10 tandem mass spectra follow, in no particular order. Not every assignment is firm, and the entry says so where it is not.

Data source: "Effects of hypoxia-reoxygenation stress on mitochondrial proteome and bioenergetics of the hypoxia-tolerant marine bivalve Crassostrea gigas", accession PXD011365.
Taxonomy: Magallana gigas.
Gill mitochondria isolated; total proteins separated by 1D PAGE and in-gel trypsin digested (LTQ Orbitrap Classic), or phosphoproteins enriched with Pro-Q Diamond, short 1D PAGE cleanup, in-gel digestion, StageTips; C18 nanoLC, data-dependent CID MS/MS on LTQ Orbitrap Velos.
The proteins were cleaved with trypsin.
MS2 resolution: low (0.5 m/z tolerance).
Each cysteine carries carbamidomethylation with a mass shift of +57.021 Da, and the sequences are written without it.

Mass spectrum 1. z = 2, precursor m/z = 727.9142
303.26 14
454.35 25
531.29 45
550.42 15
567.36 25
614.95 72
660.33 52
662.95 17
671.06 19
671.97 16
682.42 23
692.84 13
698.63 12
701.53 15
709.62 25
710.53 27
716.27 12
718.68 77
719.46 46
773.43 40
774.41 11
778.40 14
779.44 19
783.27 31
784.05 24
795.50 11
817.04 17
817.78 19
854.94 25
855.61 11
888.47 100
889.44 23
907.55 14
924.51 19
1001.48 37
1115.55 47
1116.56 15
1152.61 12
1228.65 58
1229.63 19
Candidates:
1) IILNLDLEDIQR 0.99
Formula: C64H111N17O21
Explained intensity: 69%
Matched peaks:
y2: 303.26
b4: 454.35
y4: 531.29
b5-NH3: 550.42
b5: 567.36
y10^2+: 614.95
y5: 660.33
b6: 682.42
precursor-H2O^2+: 718.68
y6: 773.43
y6 iso1: 774.41
b7-NH3: 778.40
b7: 795.50
y7: 888.47
y7 iso1: 889.44
b8-NH3: 907.55
b8: 924.51
y8: 1001.48
y9: 1115.55
y9 iso1: 1116.56
b10: 1152.61
y10: 1228.65
y10 iso1: 1229.63

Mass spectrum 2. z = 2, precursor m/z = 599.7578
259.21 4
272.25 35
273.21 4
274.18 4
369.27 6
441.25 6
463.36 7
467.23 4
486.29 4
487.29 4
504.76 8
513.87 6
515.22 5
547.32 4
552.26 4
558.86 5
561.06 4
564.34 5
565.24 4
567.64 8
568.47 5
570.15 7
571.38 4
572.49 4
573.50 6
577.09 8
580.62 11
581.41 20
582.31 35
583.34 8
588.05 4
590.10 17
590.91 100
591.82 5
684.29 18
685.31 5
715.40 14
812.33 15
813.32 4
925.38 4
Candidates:
1) DGTLQNEM[Oxidation]M[Oxidation]K 0.99
Formula: C46H79N13O20S2
Explained intensity: 45%
From protein: Alpha-actinin, sarcomeric (CGI_10003110, K1RH58)
Matched peaks:
b3: 274.18
b4-H2O: 369.27
y3: 441.25
y7^2+: 463.36
y8^2+: 513.87
b5: 515.22
y4-H2O: 552.26
y4: 570.15
precursor-H2O^2+: 590.91
y5: 684.29
y5 iso1: 685.31
y6: 812.33
y6 iso1: 813.32
y7: 925.38

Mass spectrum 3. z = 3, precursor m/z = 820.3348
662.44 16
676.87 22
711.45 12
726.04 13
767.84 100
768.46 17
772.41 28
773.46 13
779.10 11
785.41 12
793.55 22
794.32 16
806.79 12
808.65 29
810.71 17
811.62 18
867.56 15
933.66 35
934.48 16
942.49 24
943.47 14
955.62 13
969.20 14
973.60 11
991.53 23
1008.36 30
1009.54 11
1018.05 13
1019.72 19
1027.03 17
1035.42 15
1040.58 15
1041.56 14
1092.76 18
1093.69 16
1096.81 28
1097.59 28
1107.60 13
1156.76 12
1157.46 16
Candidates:
1) NADM[Oxidation]SEDMQQDAVDCATTALEK 0.50
2) NADMSEDM[Oxidation]QQDAVDCATTALEK 0.10
Matched peaks, taking the likeliest candidate:
y6: 662.44
b12^2+: 676.87
y13^2+: 711.45
b18-H2O^2+ or y9-NH3: 991.53
y9: 1008.36
y9 iso1: 1009.54
b20^2+: 1092.76
y10: 1107.60

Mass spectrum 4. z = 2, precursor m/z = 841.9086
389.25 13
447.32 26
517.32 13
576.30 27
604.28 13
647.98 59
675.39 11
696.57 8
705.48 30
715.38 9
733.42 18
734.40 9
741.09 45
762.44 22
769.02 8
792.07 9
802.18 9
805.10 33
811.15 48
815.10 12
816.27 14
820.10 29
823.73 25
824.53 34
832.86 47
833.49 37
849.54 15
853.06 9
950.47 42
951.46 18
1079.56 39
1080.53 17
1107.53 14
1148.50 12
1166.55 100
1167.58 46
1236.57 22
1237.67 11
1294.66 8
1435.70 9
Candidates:
1) TTADKSETSSVEAQTK 0.99
Formula: C67H115N19O31
Explained intensity: 73%
Matched peaks:
b4: 389.25
y4: 447.32
b5: 517.32
y5: 576.30
b6: 604.28
y12^2+: 647.98
y6: 675.39
y13-H2O^2+: 696.57
y13^2+: 705.48
b7-H2O: 715.38
b7: 733.42
b7 iso1: 734.40
y14^2+: 741.09
y7: 762.44
b15^2+: 769.02
precursor-H2O^2+: 832.86
y8: 849.54
y9: 950.47
y9 iso1: 951.46
y10: 1079.56
y10 iso1: 1080.53
b11: 1107.53
y11-H2O: 1148.50
y11: 1166.55
y11 iso1: 1167.58
b12: 1236.57
b12 iso1: 1237.67
y12: 1294.66
b14: 1435.70

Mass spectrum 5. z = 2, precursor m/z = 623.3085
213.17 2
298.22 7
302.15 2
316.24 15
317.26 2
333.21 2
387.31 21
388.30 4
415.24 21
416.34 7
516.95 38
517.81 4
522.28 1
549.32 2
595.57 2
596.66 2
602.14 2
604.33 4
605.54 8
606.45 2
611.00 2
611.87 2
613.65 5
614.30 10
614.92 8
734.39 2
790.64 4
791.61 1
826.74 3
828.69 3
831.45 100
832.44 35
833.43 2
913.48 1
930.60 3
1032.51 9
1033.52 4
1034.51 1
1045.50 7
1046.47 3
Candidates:
1) LSDVPANSEWK 0.99
Formula: C55H84N14O19
Explained intensity: 64%
Matched peaks:
b3-H2O: 298.22
b3: 316.24
y2: 333.21
a4: 387.31
b4: 415.24
y4: 549.32
precursor-H2O^2+: 614.30
y7: 831.45
y7 iso1: 832.44
y8: 930.60
y9: 1045.50
y9 iso1: 1046.47

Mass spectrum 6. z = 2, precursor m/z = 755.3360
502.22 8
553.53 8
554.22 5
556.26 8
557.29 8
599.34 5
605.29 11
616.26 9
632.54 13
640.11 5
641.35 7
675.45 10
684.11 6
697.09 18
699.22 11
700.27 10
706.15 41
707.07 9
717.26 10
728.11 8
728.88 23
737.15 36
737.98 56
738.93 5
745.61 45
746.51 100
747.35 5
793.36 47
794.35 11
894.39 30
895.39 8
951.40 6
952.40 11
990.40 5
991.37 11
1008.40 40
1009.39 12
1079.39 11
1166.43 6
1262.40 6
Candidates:
1) LDDSANTSTNNETK 0.99
Formula: C58H96N18O29
Explained intensity: 58%
Matched peaks:
b5: 502.22
b6-NH3: 599.34
y5: 605.29
b6: 616.26
y12^2+: 641.35
b7-H2O: 699.22
y6: 706.15
y6 iso1: 707.07
b7: 717.26
precursor-H2O^2+: 746.51
y7: 793.36
y7 iso1: 794.35
y8: 894.39
y8 iso1: 895.39
y9-H2O: 990.40
y9-NH3 or a10: 991.37
y9: 1008.40
y9 iso1: 1009.39
y10: 1079.39
y11: 1166.43
b12: 1262.40

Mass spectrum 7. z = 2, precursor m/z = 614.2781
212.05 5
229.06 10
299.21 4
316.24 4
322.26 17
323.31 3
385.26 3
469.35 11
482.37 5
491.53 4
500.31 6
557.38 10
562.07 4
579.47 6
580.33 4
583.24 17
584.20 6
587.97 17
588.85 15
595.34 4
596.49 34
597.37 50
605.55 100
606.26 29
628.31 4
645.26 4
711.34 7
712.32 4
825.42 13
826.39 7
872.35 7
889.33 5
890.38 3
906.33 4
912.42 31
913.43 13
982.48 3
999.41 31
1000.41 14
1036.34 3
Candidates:
1) NNSSNQNFFR 0.99
Formula: C51H74N18O18
Explained intensity: 70%
Matched peaks:
b2-NH3: 212.05
b2: 229.06
b3-NH3: 299.21
b3: 316.24
y2: 322.26
b4-H2O: 385.26
y3: 469.35
y9^2+: 557.38
y4: 583.24
y4 iso1: 584.20
precursor-H2O^2+: 605.55
precursor-NH3^2+: 606.26
b6-NH3: 628.31
b6: 645.26
y5: 711.34
y5 iso1: 712.32
y6: 825.42
y6 iso1: 826.39
b8-NH3: 889.33
b8-NH3 iso1: 890.38
b8: 906.33
y7: 912.42
y7 iso1: 913.43
y8-NH3: 982.48
y8: 999.41
y8 iso1: 1000.41
b9-NH3: 1036.34

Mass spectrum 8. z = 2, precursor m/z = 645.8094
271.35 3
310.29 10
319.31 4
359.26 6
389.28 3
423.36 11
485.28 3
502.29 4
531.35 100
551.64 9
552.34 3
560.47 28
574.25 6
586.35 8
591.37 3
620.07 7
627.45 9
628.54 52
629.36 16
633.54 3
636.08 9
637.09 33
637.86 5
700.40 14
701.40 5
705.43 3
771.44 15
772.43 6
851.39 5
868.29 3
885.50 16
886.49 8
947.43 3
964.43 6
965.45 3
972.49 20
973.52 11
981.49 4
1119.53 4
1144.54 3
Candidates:
1) GNFSNANYIYK 0.99
Formula: C59H83N15O18
Explained intensity: 51%
Matched peaks:
y2: 310.29
b3: 319.31
b4-NH3: 389.28
y3: 423.36
b5-H2O: 502.29
y9^2+: 560.47
b6-NH3: 574.25
y4: 586.35
b6: 591.37
precursor-H2O^2+: 637.09
y5: 700.40
y5 iso1: 701.40
b7: 705.43
y6: 771.44
y6 iso1: 772.43
b8-NH3: 851.39
b8: 868.29
y7: 885.50
y7 iso1: 886.49
b9-NH3: 964.43
b9-NH3 iso1: 965.45
y8: 972.49
y8 iso1: 973.52
b9: 981.49
y9: 1119.53
b10: 1144.54

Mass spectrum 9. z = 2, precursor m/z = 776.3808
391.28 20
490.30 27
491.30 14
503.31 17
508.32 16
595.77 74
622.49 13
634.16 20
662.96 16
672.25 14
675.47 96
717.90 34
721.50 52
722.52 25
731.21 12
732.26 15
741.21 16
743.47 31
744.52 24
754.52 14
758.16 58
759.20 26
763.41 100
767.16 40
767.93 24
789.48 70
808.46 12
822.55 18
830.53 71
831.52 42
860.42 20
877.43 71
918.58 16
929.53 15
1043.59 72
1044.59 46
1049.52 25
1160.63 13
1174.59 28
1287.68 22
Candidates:
1) FQQVMENPSLLM[Oxidation]V 0.99
Formula: C68H110N16O21S2
Explained intensity: 48%
Matched peaks:
y4: 491.30
b4: 503.31
y6: 675.47
b6: 763.41
precursor-H2O^2+: 767.16
y7: 789.48
b7-NH3: 860.42
b7: 877.43
y8: 918.58
b9-H2O: 1043.59
b9-H2O iso1: 1044.59
y9: 1049.52
b10: 1174.59
b11: 1287.68

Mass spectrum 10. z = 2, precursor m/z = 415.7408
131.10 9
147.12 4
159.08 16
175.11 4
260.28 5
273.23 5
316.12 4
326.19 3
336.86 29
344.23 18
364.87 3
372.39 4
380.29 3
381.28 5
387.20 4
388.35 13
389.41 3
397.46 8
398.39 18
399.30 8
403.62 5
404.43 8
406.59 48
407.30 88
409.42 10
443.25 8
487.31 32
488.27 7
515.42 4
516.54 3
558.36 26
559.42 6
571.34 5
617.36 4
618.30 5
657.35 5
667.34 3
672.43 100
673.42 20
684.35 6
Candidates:
1) SANAVQLK 0.99
Formula: C35H63N11O12
Explained intensity: 66%
Matched peaks:
a2: 131.10
y1: 147.12
b2: 159.08
y2: 260.28
b3: 273.23
b4-H2O: 326.19
y6^2+: 336.86
b4: 344.23
y7^2+: 372.39
y3: 388.35
y3 iso1: 389.41
precursor-H2O^2+: 406.59
b5: 443.25
y4: 487.31
y4 iso1: 488.27
y5: 558.36
y5 iso1: 559.42
b6: 571.34
b7-NH3: 667.34
y6: 672.43
y6 iso1: 673.42
b7: 684.35